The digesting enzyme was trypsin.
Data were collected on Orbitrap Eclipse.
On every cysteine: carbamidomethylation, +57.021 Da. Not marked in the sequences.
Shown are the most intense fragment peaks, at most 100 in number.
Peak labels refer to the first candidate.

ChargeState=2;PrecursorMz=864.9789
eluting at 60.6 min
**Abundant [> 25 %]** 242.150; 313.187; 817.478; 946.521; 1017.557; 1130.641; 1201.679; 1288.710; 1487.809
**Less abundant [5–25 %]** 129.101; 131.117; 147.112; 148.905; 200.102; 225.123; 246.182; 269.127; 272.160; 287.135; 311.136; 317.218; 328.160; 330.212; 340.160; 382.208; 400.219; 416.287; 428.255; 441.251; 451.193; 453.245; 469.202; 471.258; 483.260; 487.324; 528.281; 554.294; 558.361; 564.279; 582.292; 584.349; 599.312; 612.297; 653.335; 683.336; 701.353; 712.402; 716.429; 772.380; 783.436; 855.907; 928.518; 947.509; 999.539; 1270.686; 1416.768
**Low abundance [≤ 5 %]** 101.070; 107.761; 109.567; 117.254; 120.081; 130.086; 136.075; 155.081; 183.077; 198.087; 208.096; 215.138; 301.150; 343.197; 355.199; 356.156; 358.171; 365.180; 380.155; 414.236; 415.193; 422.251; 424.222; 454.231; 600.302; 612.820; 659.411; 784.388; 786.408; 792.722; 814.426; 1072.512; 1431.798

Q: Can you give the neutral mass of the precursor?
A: 1727.943 Da, calculated as (m/z − 1.00728) × 2.

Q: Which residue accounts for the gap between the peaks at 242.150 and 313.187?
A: Observed 71.037, residue mass 71.037, matched to alanine (A).

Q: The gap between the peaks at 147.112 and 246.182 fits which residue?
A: A residue mass of 99.068, that of valine (V), matches the observed gap of 99.070.

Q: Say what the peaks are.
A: 147.112: y1 +K, 246.182: y2 +V, 317.218: y3 +A, 416.287: y4 +V, 487.324: y5 +A, 558.361: y6 +A, 659.411: y7 +T, 716.429: y8 +G, 817.478: y9 +T, 946.521: y10 +E, 1017.557: y11 +A, 1130.641: y12 +L, 1201.679: y13 +A, 1288.710: y14 +S, 1416.768: y15 +Q, 1487.809: y16 +A, 242.150: b2 +LQ, 313.187: b3 +A, 528.281: b5 +QS, 599.312: b6 +A, 712.402: b7 +L, 783.436: b8 +A, 129.101: y1-H2O, 130.086: y1-NH3, 928.518: y10-H2O, 999.539: y11-H2O, 225.123: b2-NH3, 424.222: b4-NH3, 582.292: b6-NH3, 200.102: int(QA), 269.127: int(AQS-H2O), 272.160: int(SAL), 287.135: int(AQS), 301.150: int(GTAA), 328.160: int(QAQ), 343.197: int(SALA), 358.171: int(AQSA), 400.219: int(QSAL), 415.193: int(QAQS), 101.070: immonium Q

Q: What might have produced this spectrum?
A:
1. LQAQSALAETGTAAVAVK - 99%